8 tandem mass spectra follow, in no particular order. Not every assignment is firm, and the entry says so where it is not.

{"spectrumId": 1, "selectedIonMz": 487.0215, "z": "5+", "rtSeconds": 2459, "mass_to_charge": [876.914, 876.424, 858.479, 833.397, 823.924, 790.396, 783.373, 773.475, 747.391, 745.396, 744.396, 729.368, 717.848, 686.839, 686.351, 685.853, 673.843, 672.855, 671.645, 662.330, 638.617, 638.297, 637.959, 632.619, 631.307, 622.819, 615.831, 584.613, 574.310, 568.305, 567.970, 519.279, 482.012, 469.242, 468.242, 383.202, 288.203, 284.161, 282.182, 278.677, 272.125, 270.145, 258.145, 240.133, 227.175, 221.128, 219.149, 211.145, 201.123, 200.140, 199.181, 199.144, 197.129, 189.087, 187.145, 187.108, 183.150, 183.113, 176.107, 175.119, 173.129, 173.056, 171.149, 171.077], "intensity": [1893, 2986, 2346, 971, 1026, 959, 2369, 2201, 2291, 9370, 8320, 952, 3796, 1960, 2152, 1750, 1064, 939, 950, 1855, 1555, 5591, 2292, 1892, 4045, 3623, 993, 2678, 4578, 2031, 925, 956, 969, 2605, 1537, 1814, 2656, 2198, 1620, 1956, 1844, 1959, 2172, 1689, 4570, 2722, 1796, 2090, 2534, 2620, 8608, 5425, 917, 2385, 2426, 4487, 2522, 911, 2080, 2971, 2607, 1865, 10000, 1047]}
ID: GDVFTC(+57.02)SVMH(+57.02)EALHNHYTQK [15%]; else GDVFTC(+57.02)SVMHEALH(+57.02)NHYTQK [15%]
Assigned peaks for the leading candidate: 717.848 y(11) 2+, 876.424 y(14) 2+, 584.613 y(14) 3+, 783.373 y(12) 2+, 637.959 y(15) 3+, 258.145 y(2)-NH3, 270.145 y(4) 2+, 173.056 b(2), 272.125 b(3), 790.396 y(6), 671.645 y(16) 3+

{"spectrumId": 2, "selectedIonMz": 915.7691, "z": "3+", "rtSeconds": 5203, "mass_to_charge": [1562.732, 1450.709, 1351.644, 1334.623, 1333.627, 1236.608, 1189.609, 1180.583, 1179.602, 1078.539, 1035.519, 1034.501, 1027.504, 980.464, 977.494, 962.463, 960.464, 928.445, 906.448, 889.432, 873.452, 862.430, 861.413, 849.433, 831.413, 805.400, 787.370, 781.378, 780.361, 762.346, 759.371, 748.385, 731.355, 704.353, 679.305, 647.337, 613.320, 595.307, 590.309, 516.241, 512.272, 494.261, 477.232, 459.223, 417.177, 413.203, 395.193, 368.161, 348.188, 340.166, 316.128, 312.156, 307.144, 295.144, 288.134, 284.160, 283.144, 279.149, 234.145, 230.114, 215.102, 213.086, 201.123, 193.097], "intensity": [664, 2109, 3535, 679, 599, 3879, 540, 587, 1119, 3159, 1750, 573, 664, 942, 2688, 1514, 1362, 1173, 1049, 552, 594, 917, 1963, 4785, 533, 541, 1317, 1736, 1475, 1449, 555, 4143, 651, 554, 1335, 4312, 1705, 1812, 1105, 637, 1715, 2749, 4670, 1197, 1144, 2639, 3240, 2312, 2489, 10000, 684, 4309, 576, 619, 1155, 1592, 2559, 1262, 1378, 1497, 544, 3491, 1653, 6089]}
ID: (+57.02)-YFPDVTVTWEVDGTTQTTGIENSK [60%]
Assigned peaks: 340.166 a(2), 193.097 a(1), 849.433 y(8), 477.232 y(4), 647.337 y(6), 312.156 int PDV, 748.385 y(7), 1236.608 y(12), 1351.644 y(13), 213.086 int PD, 1078.539 y(10), 977.494 y(9), 413.203 int PDVT, 348.188 y(3), 368.161 b(2), 1450.709 y(14), 861.413 b(7)-H2O, 781.378 y(15)-H2O 2+, 512.272 int PDVTV, 613.320 int PDVTVT, 201.123 int VT, 962.463 b(8)-H2O, 230.114 y(4)-H2O 2+, 780.361 b(6), 762.346 b(6)-H2O, 234.145 y(2), 960.464 y(9)-NH3, 679.305 b(5), 459.223 y(4)-H2O, 288.134 int TW, 417.177 int TWE, 1179.602 y(11), 590.309 y(5), 980.464 b(8), 316.128 int WE, 1334.623 y(13)-NH3, 1562.732 y(15)-NH3, 731.355 y(7)-NH3, 1333.627 y(13)-H2O, 1180.583 y(22)-H2O 2+, 215.102 int DV, 831.413 y(8)-H2O

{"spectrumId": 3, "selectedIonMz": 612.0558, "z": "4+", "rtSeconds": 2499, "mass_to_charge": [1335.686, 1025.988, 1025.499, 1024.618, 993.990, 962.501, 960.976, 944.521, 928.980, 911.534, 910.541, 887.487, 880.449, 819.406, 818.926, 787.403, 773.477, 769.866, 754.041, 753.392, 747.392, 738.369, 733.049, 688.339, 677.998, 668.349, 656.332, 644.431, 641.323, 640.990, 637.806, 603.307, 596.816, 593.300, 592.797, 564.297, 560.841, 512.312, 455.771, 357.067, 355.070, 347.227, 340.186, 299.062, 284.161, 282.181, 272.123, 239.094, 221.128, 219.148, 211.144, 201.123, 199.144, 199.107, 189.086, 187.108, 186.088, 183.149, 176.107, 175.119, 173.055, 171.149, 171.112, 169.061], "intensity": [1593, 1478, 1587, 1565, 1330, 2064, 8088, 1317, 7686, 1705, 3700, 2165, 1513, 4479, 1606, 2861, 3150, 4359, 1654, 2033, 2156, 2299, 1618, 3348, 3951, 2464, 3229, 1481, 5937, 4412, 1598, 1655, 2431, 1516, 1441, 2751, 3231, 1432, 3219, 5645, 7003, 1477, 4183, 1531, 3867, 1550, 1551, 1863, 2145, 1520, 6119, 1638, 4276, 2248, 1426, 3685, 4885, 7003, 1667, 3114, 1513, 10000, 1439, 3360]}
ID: GQPLEPK(+58.01)VYTM(+15.99)GPPREELSSR [40%]
Assigned peaks: 960.976 y(16) 2+, 928.980 y(16)-CH4SO 2+, 641.323 y(16) 3+ M+1, 186.088 b(2), 819.406 y(14) 2+, 640.990 y(16) 3+, 769.866 y(13) 2+, 340.186 int PLE, 169.061 b(2)-NH3, 688.339 b(12) 2+, 175.119 y(1), 787.403 y(14)-CH4SO 2+, 564.297 y(10) 2+, 754.041 y(19) 3+, 637.806 y(11) 2+, 1025.499 y(17) 2+

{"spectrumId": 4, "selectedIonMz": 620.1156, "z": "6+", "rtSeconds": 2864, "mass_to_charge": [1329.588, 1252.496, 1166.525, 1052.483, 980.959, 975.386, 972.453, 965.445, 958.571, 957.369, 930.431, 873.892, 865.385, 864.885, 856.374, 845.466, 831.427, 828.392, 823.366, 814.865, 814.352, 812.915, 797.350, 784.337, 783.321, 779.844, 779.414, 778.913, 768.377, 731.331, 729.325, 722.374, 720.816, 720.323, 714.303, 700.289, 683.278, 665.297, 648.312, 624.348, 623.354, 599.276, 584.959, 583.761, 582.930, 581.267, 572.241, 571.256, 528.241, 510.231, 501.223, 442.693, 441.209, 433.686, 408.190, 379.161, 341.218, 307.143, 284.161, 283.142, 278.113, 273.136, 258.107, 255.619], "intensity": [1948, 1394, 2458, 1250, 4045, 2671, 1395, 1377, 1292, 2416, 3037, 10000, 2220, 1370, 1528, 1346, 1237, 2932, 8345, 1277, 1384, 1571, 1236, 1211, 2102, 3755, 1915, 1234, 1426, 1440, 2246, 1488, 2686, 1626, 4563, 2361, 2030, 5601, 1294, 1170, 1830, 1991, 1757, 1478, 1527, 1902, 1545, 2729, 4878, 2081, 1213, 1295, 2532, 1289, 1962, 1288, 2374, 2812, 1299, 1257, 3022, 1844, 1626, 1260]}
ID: TPQNSADC(+57.02)TYNLSSTLTLTSTQYNSHKEYTC(+57.02)K at M+2 [70%]; else TPQNSADC(+57.02)TYN(+0.98)LSSTLTLTSTQYNSHKEYTC(+57.02)K at M+1 [25%]
Assigned peaks for the leading candidate: 873.892 y(14) 2+, 823.366 y(13) 2+, 665.297 y(10) 2+, 528.241 b(5), 714.303 b(7), 980.959 y(16) 2+, 779.844 y(12) 2+, 930.431 y(15) 2+, 278.113 int YN, 828.392 y(6), 307.143 y(2), 571.256 y(4), 720.816 y(11)-NH3 2+, 975.386 b(9), 441.209 b(4), 1166.525 y(9), 957.369 b(9)-H2O, 700.289 y(5), 729.325 y(11) 2+, 865.385 y(14)-NH3 2+, 510.231 b(5)-H2O, 683.278 y(5)-NH3, 599.276 b(6), 408.190 y(3), 1329.588 y(10), 581.267 b(6)-H2O, 720.323 y(11)-H2O 2+, 582.930 y(14) 3+, 583.761 y(9) 2+, 972.453 y(16)-NH3 2+, 1252.496 b(11), 814.352 y(13)-H2O 2+, 965.445 y(7), 864.885 y(14)-H2O 2+, 379.161 int TYN, 1052.483 y(8)

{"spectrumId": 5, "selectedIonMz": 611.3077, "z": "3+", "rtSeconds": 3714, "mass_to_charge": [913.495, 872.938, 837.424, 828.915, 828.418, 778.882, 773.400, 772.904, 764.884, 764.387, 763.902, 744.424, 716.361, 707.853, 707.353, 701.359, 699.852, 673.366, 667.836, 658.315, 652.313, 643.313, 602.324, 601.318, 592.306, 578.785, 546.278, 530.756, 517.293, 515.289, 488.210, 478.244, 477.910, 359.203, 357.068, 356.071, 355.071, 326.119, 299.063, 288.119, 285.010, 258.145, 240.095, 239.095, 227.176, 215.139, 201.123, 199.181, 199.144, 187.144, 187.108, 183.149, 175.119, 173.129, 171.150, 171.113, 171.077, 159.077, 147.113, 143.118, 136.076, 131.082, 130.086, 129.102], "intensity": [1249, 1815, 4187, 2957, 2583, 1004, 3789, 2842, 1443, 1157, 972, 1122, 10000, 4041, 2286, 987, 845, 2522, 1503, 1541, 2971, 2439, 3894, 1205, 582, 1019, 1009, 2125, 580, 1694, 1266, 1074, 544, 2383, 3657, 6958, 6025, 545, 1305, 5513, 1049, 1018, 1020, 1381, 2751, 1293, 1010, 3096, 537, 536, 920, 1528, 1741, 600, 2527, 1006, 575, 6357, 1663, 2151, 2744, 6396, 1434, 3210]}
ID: SAELPDAVGPIVQLQEK + a calcium ion in place of two protons (+37.947 Da) (site open) [90%]
Assigned peaks: 716.361 y(13) 2+, 131.082 a(2), 159.077 b(2), 288.119 b(3), 837.424 y(15) 2+, 707.853 y(13)-NH3 2+, 773.400 y(14) 2+ M+1, 129.102 y(1)-H2O, 828.915 y(15)-NH3 2+, 772.904 y(14) 2+, 828.418 y(15)-H2O 2+, 707.353 y(13)-H2O 2+, 143.118 int AV-CO, 872.938 y(16) 2+, 147.113 y(1), 667.836 y(12) 2+, 764.884 y(14)-NH3 2+ M+1, 130.086 y(1)-NH3, 764.387 y(14)-NH3 2+, 744.424 y(6), 258.145 y(2)-H2O, 171.113 int AV, 763.902 y(14)-H2O 2+, 517.293 y(4)

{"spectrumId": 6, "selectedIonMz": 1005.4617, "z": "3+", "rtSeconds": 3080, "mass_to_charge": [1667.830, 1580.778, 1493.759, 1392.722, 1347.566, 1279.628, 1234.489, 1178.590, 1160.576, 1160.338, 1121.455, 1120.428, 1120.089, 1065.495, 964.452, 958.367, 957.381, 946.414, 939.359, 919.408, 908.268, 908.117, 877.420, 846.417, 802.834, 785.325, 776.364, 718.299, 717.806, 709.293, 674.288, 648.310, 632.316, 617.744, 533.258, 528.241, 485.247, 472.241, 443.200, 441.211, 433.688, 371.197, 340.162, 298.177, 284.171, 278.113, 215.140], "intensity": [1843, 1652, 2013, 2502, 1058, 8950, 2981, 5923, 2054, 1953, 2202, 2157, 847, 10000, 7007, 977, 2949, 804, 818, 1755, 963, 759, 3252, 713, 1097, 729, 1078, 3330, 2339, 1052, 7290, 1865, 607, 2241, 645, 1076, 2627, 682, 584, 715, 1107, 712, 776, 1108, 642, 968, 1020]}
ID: TPQNSAD(-18.01)C(+57.02)TYNLSSTLTLTSTQYNSHK [60%]; else TPQNSADC(+57.02)T(-18.01)YNLSSTLTLTSTQYNSHK [20%]
Assigned peaks for the leading candidate: 1065.495 y(9), 1279.628 y(11), 964.452 y(8), 1178.590 y(10), 877.420 y(7), 1234.489 b(11), 957.381 b(9), 485.247 y(4), 1392.722 y(12), 1120.428 b(10), 1160.576 y(10)-H2O, 1493.759 y(13), 648.310 y(5), 1667.830 y(15), 1580.778 y(14), 776.364 y(6), 528.241 b(5), 1347.566 b(12), 215.140 int TL, 278.113 int YN, 939.359 b(9)-H2O, 340.162 int PQN, 441.211 b(4), 533.258 y(9) 2+, 284.171 y(2)

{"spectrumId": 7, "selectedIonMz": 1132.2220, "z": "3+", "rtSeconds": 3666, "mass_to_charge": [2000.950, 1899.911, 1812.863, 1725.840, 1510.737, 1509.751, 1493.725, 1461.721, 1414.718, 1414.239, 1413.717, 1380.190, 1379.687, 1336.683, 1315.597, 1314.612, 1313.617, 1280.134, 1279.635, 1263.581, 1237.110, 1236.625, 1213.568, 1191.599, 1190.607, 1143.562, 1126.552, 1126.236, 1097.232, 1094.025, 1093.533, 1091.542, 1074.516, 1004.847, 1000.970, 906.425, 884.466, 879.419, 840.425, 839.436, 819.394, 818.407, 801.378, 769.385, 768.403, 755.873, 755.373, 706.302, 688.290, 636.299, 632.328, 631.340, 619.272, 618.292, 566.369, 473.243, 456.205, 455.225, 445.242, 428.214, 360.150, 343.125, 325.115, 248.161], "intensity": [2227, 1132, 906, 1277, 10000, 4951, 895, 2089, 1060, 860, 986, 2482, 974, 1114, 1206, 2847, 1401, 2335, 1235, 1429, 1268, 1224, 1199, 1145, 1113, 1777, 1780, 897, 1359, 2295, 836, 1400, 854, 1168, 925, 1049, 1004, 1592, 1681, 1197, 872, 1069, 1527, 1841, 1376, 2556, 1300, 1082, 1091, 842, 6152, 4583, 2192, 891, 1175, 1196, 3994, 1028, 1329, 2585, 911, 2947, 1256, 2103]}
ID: QSSGLYSLSSVVSVTSSSQPVTC(+57.02)NVAHPATN(+0.98)TK [75%]; else QSSGLYSLSSVVSVTSSSQPVTC(+57.02)N(+0.98)VAHPATNTK [15%]
Assigned peaks for the leading candidate: 1510.737 y(14), 632.328 y(6), 1509.751 y(29)-NH3 2+, 456.205 b(5)-NH3, 343.125 b(4)-NH3, 1314.612 y(12), 755.873 y(14) 2+, 1380.190 y(27) 2+, 1280.134 y(25) 2+, 1094.025 y(21) 2+, 2000.950 y(19), 619.272 b(6)-NH3, 248.161 y(2), 1461.721 y(28) 2+, 769.385 y(7), 1126.552 precursor-NH3 3+, 1143.562 y(22) 2+, 840.425 y(8), 1091.542 b(11)-H2O, 445.242 a(5), 1725.840 y(16), 1236.625 y(24) 2+, 1213.568 y(11), 473.243 b(5), 1191.599 b(12)-NH3, 1899.911 y(18), 1336.683 y(26) 2+, 1190.607 b(12)-H2O, 706.302 b(7)-NH3, 818.407 b(8)-H2O, 906.425 b(9)-NH3, 455.225 b(5)-H2O, 1000.970 y(19) 2+, 360.150 b(4), 1812.863 y(17), 1126.236 precursor-H2O 3+, 1493.725 y(14)-NH3, 618.292 b(6)-H2O, 819.394 b(8)-NH3, 636.299 b(6)

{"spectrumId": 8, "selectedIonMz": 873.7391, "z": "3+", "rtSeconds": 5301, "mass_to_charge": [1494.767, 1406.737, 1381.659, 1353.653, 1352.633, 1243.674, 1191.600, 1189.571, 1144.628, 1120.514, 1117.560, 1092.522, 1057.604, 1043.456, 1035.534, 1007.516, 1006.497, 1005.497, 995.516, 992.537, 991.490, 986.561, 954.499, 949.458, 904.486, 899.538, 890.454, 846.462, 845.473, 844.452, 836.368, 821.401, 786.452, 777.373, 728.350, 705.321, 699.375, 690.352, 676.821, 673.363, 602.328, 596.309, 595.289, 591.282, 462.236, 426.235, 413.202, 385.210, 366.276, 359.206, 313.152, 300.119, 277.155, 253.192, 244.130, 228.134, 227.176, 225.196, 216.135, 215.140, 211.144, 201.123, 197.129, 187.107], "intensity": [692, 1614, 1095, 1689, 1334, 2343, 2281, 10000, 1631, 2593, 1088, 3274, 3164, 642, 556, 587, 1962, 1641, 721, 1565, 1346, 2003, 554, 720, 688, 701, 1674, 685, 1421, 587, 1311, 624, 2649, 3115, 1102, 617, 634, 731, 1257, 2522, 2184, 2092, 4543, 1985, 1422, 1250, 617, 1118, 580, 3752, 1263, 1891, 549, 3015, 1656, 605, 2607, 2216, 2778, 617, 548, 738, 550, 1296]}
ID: (+57.02)-SVSLTC(+57.02)MINGFYPSDISVEWEK [70%]
Assigned peaks: 1189.571 y(10), 595.289 y(10) 2+, 1092.522 y(9), 777.373 y(6), 216.135 a(2), 1120.514 b(10), 591.282 y(4), 1006.497 y(8) M+1, 300.119 int PSD, 890.454 y(7), 244.130 b(2), 1005.497 y(8), 462.236 y(3), 1352.633 y(11), 836.368 b(7), 187.107 int VS, 313.152 b(3)-H2O, 676.821 y(11) 2+, 426.235 b(4)-H2O, 201.123 int SL, 690.352 y(5), 949.458 b(8), 215.140 int LT, 413.202 int PSDI, 705.321 b(6), 228.134 int IN, 197.129 int LT-H2O

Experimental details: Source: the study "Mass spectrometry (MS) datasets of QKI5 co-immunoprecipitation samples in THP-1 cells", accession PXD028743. The sample is from Homo sapiens. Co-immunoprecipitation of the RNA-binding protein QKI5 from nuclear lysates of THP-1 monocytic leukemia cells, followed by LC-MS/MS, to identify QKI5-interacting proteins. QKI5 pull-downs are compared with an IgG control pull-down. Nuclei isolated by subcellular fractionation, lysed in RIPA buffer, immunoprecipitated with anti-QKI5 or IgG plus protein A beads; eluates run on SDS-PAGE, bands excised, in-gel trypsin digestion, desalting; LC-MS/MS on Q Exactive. Sample details: strain: THP-1; material: nuclear lysate; treatment: anti-QKI5 immunoprecipitation. Protease: trypsin. Mass spectrometer Q Exactive, fragmentation HCD.